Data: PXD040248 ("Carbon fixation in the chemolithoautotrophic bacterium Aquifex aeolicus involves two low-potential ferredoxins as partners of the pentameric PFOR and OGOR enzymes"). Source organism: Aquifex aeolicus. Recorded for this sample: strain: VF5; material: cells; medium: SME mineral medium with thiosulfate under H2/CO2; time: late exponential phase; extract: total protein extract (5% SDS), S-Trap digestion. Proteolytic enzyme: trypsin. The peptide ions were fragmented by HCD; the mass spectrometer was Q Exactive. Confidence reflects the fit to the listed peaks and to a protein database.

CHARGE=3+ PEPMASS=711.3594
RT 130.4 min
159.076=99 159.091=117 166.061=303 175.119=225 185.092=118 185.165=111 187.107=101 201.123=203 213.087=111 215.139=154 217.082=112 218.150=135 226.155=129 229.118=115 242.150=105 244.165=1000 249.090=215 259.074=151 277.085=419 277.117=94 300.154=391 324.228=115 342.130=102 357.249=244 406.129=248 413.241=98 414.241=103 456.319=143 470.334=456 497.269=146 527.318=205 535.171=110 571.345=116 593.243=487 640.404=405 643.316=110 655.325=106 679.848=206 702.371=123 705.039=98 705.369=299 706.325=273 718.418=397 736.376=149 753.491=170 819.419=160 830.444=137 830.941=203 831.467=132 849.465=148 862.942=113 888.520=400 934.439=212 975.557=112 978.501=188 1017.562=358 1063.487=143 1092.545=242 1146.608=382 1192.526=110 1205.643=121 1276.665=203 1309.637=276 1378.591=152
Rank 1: unknown